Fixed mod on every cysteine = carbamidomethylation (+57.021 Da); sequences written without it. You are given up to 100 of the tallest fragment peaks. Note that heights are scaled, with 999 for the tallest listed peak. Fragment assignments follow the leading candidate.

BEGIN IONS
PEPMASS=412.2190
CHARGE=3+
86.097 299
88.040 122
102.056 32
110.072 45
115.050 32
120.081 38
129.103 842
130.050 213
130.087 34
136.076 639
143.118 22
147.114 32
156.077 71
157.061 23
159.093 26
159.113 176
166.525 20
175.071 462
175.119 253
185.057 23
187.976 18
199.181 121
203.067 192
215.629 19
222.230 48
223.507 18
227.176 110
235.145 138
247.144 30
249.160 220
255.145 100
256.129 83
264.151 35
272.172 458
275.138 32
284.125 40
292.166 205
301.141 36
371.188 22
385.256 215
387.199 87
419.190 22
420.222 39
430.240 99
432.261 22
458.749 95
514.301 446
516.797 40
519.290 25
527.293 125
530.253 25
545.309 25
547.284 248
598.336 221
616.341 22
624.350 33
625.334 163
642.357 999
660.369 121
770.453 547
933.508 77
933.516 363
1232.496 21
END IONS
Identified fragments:
- imm L/I, 86.10
- a1, 88.04
- imm E, 102.06
- imm Y, 136.08
- a2, 175.07
- y1, 175.12
- b2-H2O, 185.06
- b2, 203.07
- y2-NH3, 255.15
- y2, 272.17
- b3-H2O, 284.13
- internal YK, 292.17
- y3, 385.26
- internal YKQ, 420.22
- y7-NH3 2+, 458.75
- y4, 514.30
- y8 2+, 516.80
- internal VYKQ, 519.29
- y5-H2O, 624.35
- y5-NH3, 625.33
- y5, 642.36
- y6, 770.45
- y7, 933.52
Peptide candidates: {"DSVYKQELPR": "confident, 99%"}
Chemical formula: C54H87N15O18 | Monoisotopic mass: 1233.6354 Da | Precursor mass error: -0.1 ppm | Bonds covered: 8 of 9 | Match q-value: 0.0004 | Measured neutral mass: 1233.635 Da

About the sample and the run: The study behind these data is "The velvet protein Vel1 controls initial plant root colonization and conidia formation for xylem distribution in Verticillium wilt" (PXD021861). Derived from Verticillium dahliae JR2. Mycelium grown 72 h in potato dextrose medium; lysate GFP-Trap pull-down, glycine elution, chloroform-methanol precipitation, RapiGest, trypsin digestion, StageTip cleanup; nanoLC on PepMap C18 50 cm column, Q Exactive HF, HCD, label-free quantification. Sample details: strain: JR2; material: mycelium; medium: potato dextrose medium; time: 72 h growth; extract: GFP-Trap affinity pull-down. The peptides result from digestion with trypsin. Acquisition was done on Q Exactive HF. Peaks come from MaxQuant's processed lists, in which most multiply charged fragments are given as 1+.